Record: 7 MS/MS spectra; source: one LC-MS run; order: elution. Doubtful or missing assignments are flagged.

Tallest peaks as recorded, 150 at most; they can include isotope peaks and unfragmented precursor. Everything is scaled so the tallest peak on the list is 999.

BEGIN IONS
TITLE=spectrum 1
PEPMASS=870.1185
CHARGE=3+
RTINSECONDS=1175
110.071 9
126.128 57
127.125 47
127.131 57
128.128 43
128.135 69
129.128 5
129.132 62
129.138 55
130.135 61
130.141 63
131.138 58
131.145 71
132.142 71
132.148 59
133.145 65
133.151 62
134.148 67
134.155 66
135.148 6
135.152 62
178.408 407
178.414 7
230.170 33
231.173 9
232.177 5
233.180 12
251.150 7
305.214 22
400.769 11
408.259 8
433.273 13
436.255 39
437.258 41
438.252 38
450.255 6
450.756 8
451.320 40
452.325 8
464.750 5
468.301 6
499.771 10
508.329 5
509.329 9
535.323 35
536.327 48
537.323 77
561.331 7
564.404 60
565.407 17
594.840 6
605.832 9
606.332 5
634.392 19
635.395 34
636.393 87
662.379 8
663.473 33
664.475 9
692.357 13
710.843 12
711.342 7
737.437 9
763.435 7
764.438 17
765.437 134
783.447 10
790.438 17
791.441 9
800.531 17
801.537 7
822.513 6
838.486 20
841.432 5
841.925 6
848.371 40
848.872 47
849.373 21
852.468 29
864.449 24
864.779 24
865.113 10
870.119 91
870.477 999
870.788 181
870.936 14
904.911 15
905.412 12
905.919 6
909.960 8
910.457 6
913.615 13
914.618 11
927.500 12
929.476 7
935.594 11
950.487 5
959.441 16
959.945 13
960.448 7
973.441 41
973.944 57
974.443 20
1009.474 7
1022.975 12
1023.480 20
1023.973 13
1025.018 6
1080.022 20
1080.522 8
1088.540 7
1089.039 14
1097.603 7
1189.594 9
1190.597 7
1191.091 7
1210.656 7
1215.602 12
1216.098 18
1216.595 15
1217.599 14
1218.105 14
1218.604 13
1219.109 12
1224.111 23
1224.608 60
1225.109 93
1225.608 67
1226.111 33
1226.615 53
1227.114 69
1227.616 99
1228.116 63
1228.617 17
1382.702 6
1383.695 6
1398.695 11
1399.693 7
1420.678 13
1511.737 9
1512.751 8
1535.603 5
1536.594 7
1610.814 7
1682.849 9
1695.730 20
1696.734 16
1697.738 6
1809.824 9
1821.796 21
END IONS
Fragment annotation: 451.320 y1 +K[TMTpro], 564.404 y2 +L, 663.473 y3 +V, 800.531 y4 +H, 400.769 y4^2, 913.615 y5 +I, 594.840 y7^2 +C[Carbamidomethyl]D, 1382.702 y9 +GD[Cation:Na], 1511.737 y10 +E, 1610.814 y11 +V, 841.432 y12^2 +A, 909.960 y13^2 +H, 1088.540 y16^2 +QTQ, 433.273 b1 +[TMTpro]-Q, 561.331 b2 +Q, 662.379 b3 +T, 790.438 b4 +Q, 927.500 b5 +H, 499.771 b6^2 +A, 1097.603 b7 +V, 1420.678 b10 +EGD[Cation:Na], 710.843 b10^2, 1695.730 b12 +C[Carbamidomethyl]D, 848.371 b12^2, 904.911 b13^2 +I, 973.441 b14^2 +H, 1022.975 b15^2 +V, 1080.022 y16-NH3^2, 864.449 prec-NH3^3, 870.119 prec^3, 110.071 immonium H, 305.214 whole tag, 126.128 reporter ion, 127.125 reporter ion, 127.131 reporter ion, 128.128 reporter ion, 128.135 reporter ion, 129.128 reporter ion, 129.132 reporter ion, 129.138 reporter ion, 130.135 reporter ion, 130.141 reporter ion, 131.138 reporter ion, 131.145 reporter ion, 132.142 reporter ion, 132.148 reporter ion, 133.145 reporter ion, 133.151 reporter ion, 134.148 reporter ion, 134.155 reporter ion, 135.148 reporter ion, 135.152 reporter ion, 452.325 y1 iso1, 565.407 y2 iso1, 664.475 y3 iso1, 711.342 b10^2 iso1, 791.441 b4 iso1, 801.537 y4 iso1, 848.872 b12^2 iso1, 849.373 b12^2 iso2, 864.779 prec-NH3^3 iso1, 865.113 prec-NH3^3 iso2, 905.412 b13^2 iso1, 905.919 b13^2 iso2, 910.457 y13^2 iso1, 914.618 y5 iso1, 973.944 b14^2 iso1, 974.443 b14^2 iso2, 1023.480 b15^2 iso1, 1023.973 b15^2 iso2, 1080.522 y16-NH3^2 iso1, 1089.039 y16^2 iso1, 1383.695 y9 iso1, 1512.751 y10 iso1, 1696.734 b12 iso1, 1697.738 b12 iso2
First choice: [TMTpro]-QQTQHAVEGDC[Carbamidomethyl]DIHVLK[TMTpro] with a sodium ion in place of a proton (+21.982 Da); the site is not settled
Probability: 90%

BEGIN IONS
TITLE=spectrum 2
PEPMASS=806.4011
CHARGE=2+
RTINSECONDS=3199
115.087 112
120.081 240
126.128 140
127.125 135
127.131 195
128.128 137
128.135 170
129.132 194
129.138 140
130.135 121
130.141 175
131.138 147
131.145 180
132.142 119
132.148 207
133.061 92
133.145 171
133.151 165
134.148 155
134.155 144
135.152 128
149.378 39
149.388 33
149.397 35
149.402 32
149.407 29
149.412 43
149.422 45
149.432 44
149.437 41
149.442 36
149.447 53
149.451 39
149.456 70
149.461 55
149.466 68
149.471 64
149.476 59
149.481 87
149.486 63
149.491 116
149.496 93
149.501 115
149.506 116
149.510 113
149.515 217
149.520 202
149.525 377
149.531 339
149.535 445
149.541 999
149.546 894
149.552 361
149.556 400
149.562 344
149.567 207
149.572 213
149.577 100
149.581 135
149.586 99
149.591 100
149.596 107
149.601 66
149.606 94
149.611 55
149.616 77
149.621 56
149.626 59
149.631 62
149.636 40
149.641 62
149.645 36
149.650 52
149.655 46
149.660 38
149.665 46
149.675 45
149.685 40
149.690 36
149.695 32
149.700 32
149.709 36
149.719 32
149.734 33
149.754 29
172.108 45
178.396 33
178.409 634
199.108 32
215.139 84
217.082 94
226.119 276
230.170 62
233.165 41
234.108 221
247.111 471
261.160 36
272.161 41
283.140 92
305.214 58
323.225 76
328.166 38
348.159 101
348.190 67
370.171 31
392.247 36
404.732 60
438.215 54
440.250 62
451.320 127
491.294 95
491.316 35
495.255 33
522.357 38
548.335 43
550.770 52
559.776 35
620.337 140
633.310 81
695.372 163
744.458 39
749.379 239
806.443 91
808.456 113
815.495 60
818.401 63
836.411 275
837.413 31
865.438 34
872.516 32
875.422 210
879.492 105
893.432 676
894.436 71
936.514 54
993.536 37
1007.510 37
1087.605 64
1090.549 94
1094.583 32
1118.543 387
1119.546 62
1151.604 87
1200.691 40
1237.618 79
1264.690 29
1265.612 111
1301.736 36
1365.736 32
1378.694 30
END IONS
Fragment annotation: 234.108 y2 +TN, 491.294 b1 +[TMTpro]-W, 620.337 b2 +E, 749.379 b3 +E, 836.411 b4 +S, 893.432 b5 +G, 1118.543 b7 +PQ, 1265.612 b8 +F, 1378.694 b9 +I, 217.082 y2-NH3, 818.401 b4-H2O, 875.422 b5-H2O, 865.438 a5, 1090.549 a7, 1237.618 a8, 120.081 immonium F, 305.214 whole tag, 126.128 reporter ion, 127.125 reporter ion, 127.131 reporter ion, 128.128 reporter ion, 128.135 reporter ion, 129.132 reporter ion, 129.138 reporter ion, 130.135 reporter ion, 130.141 reporter ion, 131.138 reporter ion, 131.145 reporter ion, 132.142 reporter ion, 132.148 reporter ion, 133.145 reporter ion, 133.151 reporter ion, 134.148 reporter ion, 134.155 reporter ion, 135.152 reporter ion, 837.413 b4 iso1, 894.436 b5 iso1, 1119.546 b7 iso1
First choice: [TMTpro]-WEESGPQFITN
Probability: 99%
Elemental formula: C67[13C]7H107N15[15N]2O23 | Explained intensity: 33% | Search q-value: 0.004 | Residues whose order the peaks leave open: P6-Q7, T10-N11

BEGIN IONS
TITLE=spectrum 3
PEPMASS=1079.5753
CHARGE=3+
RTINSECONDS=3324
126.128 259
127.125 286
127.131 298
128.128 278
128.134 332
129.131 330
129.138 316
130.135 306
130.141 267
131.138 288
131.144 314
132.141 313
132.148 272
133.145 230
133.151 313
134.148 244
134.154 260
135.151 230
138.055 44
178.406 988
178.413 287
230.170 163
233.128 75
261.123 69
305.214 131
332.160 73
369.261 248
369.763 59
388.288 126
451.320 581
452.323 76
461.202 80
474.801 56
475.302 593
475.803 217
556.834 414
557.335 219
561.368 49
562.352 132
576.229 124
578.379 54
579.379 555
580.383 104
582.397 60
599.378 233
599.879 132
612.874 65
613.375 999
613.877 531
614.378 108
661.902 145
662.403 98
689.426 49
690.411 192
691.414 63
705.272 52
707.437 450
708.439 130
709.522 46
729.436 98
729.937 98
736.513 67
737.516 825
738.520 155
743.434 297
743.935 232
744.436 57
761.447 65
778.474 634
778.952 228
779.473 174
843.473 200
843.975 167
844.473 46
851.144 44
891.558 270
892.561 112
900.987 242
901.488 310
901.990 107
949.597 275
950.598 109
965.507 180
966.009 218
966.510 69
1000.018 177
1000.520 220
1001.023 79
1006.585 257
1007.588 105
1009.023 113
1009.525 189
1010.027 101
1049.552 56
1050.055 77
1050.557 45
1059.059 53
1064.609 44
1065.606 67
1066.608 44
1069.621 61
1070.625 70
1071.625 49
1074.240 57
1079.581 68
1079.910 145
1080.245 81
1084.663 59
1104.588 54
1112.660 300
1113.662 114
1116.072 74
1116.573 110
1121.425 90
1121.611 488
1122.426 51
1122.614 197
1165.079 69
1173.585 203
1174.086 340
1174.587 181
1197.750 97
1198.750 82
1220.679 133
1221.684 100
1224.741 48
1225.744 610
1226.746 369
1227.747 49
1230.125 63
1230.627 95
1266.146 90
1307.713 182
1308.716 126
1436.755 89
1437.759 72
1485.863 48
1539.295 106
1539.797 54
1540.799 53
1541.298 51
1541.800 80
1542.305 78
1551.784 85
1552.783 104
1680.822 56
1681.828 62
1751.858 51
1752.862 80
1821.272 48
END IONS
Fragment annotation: 451.320 y1 +K[TMTpro], 579.379 y2 +Q, 707.437 y3 +Q, 778.474 y4 +A, 891.558 y5 +L, 1006.585 y6 +D, 1121.611 y7 +D, 1220.679 y8 +V, 1307.713 y9 +S, 1436.755 y10 +E, 1551.784 y11 +D, 1680.822 y12 +E, 1751.858 y13 +A, 737.516 b1 +[TMTpro]-K[TMTpro], 369.261 b1^2, 949.597 b3 +PD, 475.302 b3^2, 1112.660 b4 +Y, 556.834 b4^2, 1225.744 b5 +L, 613.375 b5^2, 661.902 b6^2 +P, 1485.863 b7 +Y, 743.434 b7^2, 778.952 b8^2 +A, 843.473 b9^2 +E, 900.987 b10^2 +D, 965.507 b11^2 +E, 1009.023 b12^2 +S, 1116.072 b14^2 +VD, 1173.585 b15^2 +D, 1230.125 b16^2 +L, 561.368 y2-H2O, 562.352 y2-NH3, 689.426 y3-H2O, 690.411 y3-NH3, 761.447 y4-NH3, 1104.588 y7-NH3, 1000.018 b12-H2O^2, 1049.552 b13-H2O^2, 1165.079 b15-NH3^2, 709.522 a1, 1084.663 a4, 1197.750 a5, 1079.581 prec^3, 233.128 internal PY-CO, 261.123 internal PY, 332.160 internal PYA, 461.202 internal PYAE, 576.229 internal PYAED, 705.272 internal PYAEDE, 305.214 whole tag, 126.128 reporter ion, 127.125 reporter ion, 127.131 reporter ion, 128.128 reporter ion, 128.134 reporter ion, 129.131 reporter ion, 129.138 reporter ion, 130.135 reporter ion, 130.141 reporter ion, 131.138 reporter ion, 131.144 reporter ion, 132.141 reporter ion, 132.148 reporter ion, 133.145 reporter ion, 133.151 reporter ion, 134.148 reporter ion, 134.154 reporter ion, 135.151 reporter ion, 369.763 b1^2 iso1, 452.323 y1 iso1, 475.803 b3^2 iso1, 557.335 b4^2 iso1, 580.383 y2 iso1, 613.877 b5^2 iso1, 614.378 b5^2 iso2, 662.403 b6^2 iso1, 691.414 y3-NH3 iso1, 708.439 y3 iso1, 738.520 b1 iso1, 743.935 b7^2 iso1, 744.436 b7^2 iso2, 779.473 y4 iso1, 843.975 b9^2 iso1, 844.473 b9^2 iso2, 892.561 y5 iso1, 901.488 b10^2 iso1, 901.990 b10^2 iso2, 950.598 b3 iso1, 966.009 b11^2 iso1, 966.510 b11^2 iso2, 1000.520 b12-H2O^2 iso1, 1001.023 b12-H2O^2 iso2, 1007.588 y6 iso1, 1009.525 b12^2 iso1, 1010.027 b12^2 iso2, 1050.055 b13-H2O^2 iso1, 1050.557 b13-H2O^2 iso2, 1079.910 prec^3 iso1, 1080.245 prec^3 iso2, 1113.662 b4 iso1, 1116.573 b14^2 iso1, 1122.614 y7 iso1, 1174.086 b15^2 iso1, 1174.587 b15^2 iso2, 1198.750 a5 iso1, 1221.684 y8 iso1, 1226.746 b5 iso1, 1227.747 b5 iso2, 1230.627 b16^2 iso1, 1308.716 y9 iso1, 1437.759 y10 iso1, 1552.783 y11 iso1, 1681.828 y12 iso1, 1752.862 y13 iso1
First choice: [TMTpro]-K[TMTpro]PDYLPYAEDESVDDLAQQK[TMTpro]
Probability: 99%
Elemental formula: C126[13C]21H229N27[15N]6O47 | Explained intensity: 86% | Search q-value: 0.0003 | Residues whose order the peaks leave open: P2-D3

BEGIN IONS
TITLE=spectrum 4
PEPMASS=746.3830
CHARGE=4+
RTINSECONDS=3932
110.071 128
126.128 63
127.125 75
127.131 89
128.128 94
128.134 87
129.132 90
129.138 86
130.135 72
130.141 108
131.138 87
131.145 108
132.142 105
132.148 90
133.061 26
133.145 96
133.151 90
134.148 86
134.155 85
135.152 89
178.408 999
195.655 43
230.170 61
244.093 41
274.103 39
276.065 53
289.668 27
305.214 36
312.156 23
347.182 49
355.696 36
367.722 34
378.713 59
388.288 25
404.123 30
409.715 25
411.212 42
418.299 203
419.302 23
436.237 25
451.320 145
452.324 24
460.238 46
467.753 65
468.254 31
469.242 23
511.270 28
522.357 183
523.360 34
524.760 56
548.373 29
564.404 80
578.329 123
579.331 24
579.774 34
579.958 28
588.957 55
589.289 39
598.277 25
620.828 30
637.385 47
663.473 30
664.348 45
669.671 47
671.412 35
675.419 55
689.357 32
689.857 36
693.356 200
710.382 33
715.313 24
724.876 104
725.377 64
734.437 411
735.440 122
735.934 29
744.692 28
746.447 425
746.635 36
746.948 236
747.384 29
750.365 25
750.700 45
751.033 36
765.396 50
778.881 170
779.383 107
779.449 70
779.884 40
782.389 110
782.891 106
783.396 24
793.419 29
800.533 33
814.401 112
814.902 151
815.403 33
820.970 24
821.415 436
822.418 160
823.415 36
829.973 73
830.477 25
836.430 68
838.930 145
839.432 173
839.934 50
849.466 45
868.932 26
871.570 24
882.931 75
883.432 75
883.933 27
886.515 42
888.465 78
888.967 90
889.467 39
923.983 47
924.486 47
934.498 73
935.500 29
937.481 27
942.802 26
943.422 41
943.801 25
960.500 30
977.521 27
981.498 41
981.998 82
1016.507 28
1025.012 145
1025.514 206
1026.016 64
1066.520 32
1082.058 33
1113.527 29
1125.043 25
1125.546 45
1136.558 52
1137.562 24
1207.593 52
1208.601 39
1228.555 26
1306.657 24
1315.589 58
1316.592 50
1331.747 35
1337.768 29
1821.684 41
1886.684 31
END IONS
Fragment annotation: none made
First choice: not identified

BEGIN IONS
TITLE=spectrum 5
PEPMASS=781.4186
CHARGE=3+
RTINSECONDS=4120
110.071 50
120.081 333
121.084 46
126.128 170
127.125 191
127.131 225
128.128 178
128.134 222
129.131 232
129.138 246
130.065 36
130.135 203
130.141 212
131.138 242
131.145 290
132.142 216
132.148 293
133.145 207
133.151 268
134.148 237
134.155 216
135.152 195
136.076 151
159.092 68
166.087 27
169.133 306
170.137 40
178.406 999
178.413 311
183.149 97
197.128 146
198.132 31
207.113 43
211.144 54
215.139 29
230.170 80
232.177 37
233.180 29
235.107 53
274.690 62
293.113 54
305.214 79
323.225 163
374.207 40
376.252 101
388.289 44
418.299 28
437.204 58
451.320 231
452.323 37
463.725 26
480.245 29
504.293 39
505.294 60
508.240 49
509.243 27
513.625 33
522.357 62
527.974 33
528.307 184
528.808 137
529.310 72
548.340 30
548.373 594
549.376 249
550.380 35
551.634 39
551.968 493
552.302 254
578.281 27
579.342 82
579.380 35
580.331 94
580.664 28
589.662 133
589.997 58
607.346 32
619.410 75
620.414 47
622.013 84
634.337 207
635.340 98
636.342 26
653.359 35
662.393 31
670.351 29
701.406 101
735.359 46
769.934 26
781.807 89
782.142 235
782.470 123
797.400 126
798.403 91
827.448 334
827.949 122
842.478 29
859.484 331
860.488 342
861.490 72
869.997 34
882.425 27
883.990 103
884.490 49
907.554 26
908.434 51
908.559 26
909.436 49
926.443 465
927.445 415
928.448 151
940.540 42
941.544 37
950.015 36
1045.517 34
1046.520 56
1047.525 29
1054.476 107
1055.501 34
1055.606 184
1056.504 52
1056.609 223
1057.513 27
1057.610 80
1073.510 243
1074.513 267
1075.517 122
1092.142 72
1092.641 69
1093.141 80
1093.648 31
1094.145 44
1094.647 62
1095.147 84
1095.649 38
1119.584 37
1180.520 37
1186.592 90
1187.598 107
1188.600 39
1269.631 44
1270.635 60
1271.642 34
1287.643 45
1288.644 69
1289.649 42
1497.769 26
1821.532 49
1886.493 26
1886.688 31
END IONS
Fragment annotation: 451.320 y1 +K[TMTpro], 548.373 y2 +P, 274.690 y2^2, 619.410 y3 +A, 859.484 y5 +E[Dehydrated]E, 1055.606 y7 +PV, 528.307 y7^2, 376.252 b1 +[TMTpro]-A, 505.294 b2 +E, 634.337 b3 +E, 797.400 b4 +Y, 926.443 b5 +E, 1073.510 b6 +F, 1186.592 b7 +L, 1287.643 b8 +T, 940.540 y6-H2O, 908.434 b5-H2O, 1055.501 b6-H2O, 1269.631 b8-H2O, 1045.517 a6, 437.204 internal PVE[Dehydrated]E, 508.240 internal PVE[Dehydrated]EA, 120.081 immonium F, 136.076 immonium Y, 305.214 whole tag, 126.128 reporter ion, 127.125 reporter ion, 127.131 reporter ion, 128.128 reporter ion, 128.134 reporter ion, 129.131 reporter ion, 129.138 reporter ion, 130.135 reporter ion, 130.141 reporter ion, 131.138 reporter ion, 131.145 reporter ion, 132.142 reporter ion, 132.148 reporter ion, 133.145 reporter ion, 133.151 reporter ion, 134.148 reporter ion, 134.155 reporter ion, 135.152 reporter ion, 121.084 immonium F iso1, 452.323 y1 iso1, 509.243 internal PVE[Dehydrated]EA iso1, 528.808 y7^2 iso1, 529.310 y7^2 iso2, 549.376 y2 iso1, 550.380 y2 iso2, 620.414 y3 iso1, 635.340 b3 iso1, 636.342 b3 iso2, 798.403 b4 iso1, 860.488 y5 iso1, 861.490 y5 iso2, 909.436 b5-H2O iso1, 927.445 b5 iso1, 928.448 b5 iso2, 941.544 y6-H2O iso1, 1056.609 y7 iso1, 1057.610 y7 iso2, 1074.513 b6 iso1, 1075.517 b6 iso2, 1187.598 b7 iso1, 1188.600 b7 iso2, 1270.635 b8-H2O iso1, 1271.642 b8-H2O iso2, 1288.644 b8 iso1, 1289.649 b8 iso2
First choice: [TMTpro]-AEEYEFLTPVE[Dehydrated]EAPK[TMTpro]
Probability: 45%
Runners-up: [TMTpro]-AEEYEFLTPVEE[Dehydrated]APK[TMTpro] [45%]

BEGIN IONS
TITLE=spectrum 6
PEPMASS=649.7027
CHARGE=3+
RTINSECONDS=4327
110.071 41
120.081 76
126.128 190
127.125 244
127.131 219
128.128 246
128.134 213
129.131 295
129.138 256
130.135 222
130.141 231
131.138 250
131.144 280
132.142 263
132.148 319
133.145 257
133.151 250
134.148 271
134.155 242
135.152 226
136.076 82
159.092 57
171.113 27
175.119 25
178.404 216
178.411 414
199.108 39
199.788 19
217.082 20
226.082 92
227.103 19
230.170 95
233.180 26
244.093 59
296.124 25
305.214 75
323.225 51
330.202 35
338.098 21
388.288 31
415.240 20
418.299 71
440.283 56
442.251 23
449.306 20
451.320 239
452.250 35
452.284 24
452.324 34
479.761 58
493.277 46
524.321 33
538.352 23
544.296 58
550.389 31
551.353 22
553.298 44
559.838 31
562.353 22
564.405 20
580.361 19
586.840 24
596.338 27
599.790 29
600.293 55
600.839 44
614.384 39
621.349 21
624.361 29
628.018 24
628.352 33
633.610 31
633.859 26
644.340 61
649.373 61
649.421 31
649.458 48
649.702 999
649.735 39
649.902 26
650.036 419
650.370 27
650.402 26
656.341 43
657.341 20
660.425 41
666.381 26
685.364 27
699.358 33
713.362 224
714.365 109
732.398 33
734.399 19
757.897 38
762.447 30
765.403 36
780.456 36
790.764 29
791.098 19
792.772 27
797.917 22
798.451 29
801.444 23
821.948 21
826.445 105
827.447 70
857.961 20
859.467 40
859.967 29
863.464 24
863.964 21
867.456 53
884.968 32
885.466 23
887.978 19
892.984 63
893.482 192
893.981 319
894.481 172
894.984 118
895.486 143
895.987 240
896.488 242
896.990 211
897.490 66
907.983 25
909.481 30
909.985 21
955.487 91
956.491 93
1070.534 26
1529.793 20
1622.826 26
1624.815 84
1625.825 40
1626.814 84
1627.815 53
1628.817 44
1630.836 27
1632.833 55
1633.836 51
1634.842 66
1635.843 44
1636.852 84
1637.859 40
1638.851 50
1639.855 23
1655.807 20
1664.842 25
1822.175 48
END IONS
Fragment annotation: 451.320 y1 +K[TMTpro], 550.389 y2 +V, 415.240 y4^2 +QE[Cation:Na], 479.761 y5^2 +E, 644.340 y8^2 +SLE, 1529.793 y10 +LE, 765.403 y10^2, 418.299 b1 +[TMTpro]-L, 660.425 b3 +LE, 1070.534 y6-NH3, 649.702 prec^3, 305.214 whole tag, 126.128 reporter ion, 127.125 reporter ion, 127.131 reporter ion, 128.128 reporter ion, 128.134 reporter ion, 129.131 reporter ion, 129.138 reporter ion, 130.135 reporter ion, 130.141 reporter ion, 131.138 reporter ion, 131.144 reporter ion, 132.142 reporter ion, 132.148 reporter ion, 133.145 reporter ion, 133.151 reporter ion, 134.148 reporter ion, 134.155 reporter ion, 135.152 reporter ion, 452.324 y1 iso1, 650.036 prec^3 iso1, 650.370 prec^3 iso2
First choice: [TMTpro]-LLESLEEQEVK[TMTpro] with a sodium ion in place of a proton (+21.982 Da); the site is not settled
Probability: 30%

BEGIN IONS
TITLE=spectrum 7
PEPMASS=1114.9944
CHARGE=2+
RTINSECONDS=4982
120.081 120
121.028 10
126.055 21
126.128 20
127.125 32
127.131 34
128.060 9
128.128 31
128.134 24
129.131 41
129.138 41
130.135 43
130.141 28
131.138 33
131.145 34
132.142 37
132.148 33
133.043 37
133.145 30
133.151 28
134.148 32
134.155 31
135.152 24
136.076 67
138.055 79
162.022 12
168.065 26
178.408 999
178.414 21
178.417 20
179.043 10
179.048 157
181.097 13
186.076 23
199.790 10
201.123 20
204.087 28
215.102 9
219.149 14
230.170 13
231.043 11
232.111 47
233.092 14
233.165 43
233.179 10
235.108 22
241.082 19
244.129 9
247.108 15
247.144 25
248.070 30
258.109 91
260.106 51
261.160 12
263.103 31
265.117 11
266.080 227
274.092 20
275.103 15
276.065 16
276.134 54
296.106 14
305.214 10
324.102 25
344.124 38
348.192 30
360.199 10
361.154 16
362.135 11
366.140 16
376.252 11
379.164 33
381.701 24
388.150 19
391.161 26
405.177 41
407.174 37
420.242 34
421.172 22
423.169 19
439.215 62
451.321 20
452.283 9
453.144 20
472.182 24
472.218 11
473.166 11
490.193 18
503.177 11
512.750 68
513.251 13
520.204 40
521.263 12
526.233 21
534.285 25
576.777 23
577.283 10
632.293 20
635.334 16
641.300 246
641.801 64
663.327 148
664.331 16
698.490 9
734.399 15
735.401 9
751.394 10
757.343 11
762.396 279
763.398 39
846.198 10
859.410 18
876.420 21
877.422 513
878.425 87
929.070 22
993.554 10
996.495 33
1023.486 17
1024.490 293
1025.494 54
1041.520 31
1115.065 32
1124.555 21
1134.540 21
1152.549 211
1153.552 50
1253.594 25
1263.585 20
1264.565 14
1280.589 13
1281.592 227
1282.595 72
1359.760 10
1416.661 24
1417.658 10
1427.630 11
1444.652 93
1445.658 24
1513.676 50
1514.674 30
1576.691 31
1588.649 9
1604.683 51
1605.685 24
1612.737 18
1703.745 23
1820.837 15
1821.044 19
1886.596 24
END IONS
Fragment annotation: 179.048 y1 +C[Carbamidomethyl], 266.080 y2 +S, 379.164 y3 +L, 526.233 y4 +F, 420.242 b1 +[TMTpro]-D, 534.285 b2 +N, 663.327 b3 +E, 762.396 b4 +V, 877.422 b5 +D, 1024.490 b6 +F, 1152.549 b7 +Q, 1281.592 b8 +E, 1444.652 b9 +Y, 1604.683 b10 +C[Carbamidomethyl], 1703.745 b11 +V, 248.070 y2-H2O, 361.154 y3-H2O, 859.410 b5-H2O, 1134.540 b7-H2O, 1263.585 b8-H2O, 1264.565 b8-NH3, 1427.630 b9-NH3, 635.334 a3, 734.399 a4, 996.495 a6, 1124.555 a7, 1253.594 a8, 1416.661 a9, 1576.691 a10, 201.123 internal LS, 215.102 internal VD, 219.149 internal VF-CO, 232.111 internal C[Carbamidomethyl]V-CO, 233.165 internal FL-CO, 235.108 internal DF-CO, 247.144 internal VF, 258.109 internal QE, 260.106 internal C[Carbamidomethyl]V, 261.160 internal FL, 263.103 internal DF, 276.134 internal FQ, 296.106 internal YC[Carbamidomethyl]-CO, 324.102 internal YC[Carbamidomethyl], 348.192 internal FLS, 391.161 internal DFQ, 405.177 internal FQE, 407.174 internal C[Carbamidomethyl]VF, 421.172 internal QEY, 423.169 internal YC[Carbamidomethyl]V, 453.144 internal EYC[Carbamidomethyl], 520.204 internal DFQE, 120.081 immonium F, 133.043 immonium C(cam), 136.076 immonium Y, 305.214 whole tag, 126.128 reporter ion, 127.125 reporter ion, 127.131 reporter ion, 128.128 reporter ion, 128.134 reporter ion, 129.131 reporter ion, 129.138 reporter ion, 130.135 reporter ion, 130.141 reporter ion, 131.138 reporter ion, 131.145 reporter ion, 132.142 reporter ion, 132.148 reporter ion, 133.145 reporter ion, 133.151 reporter ion, 134.148 reporter ion, 134.155 reporter ion, 135.152 reporter ion, 664.331 b3 iso1, 735.401 a4 iso1, 763.398 b4 iso1, 878.425 b5 iso1, 1025.494 b6 iso1, 1153.552 b7 iso1, 1282.595 b8 iso1, 1417.658 a9 iso1, 1445.658 b9 iso1, 1605.685 b10 iso1
First choice: [TMTpro]-DNEVDFQEYC[Carbamidomethyl]VFLSC[Carbamidomethyl]
Probability: 99%
Elemental formula: C91[13C]7H142N20[15N]2O33S2 | Explained intensity: 64% | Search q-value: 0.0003 | Residues whose order the peaks leave open: none

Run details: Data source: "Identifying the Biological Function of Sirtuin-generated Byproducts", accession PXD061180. The sample derives from Homo sapiens. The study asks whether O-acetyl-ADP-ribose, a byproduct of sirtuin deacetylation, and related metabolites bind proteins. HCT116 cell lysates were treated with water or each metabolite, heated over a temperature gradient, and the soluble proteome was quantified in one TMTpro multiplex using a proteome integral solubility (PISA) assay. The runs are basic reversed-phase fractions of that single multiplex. Sample details: strain: HCT116; material: cell lysate; extract: soluble fraction after 48-58 °C heat gradient; multiplexed treatments: water control, O-acetyl-ADP-ribose, ADP-ribose, nicotinamide, NAD, AMP (1 mM each). Enzyme: trypsin. Precursors were fragmented using HCD; instrument: Orbitrap Fusion Lumos.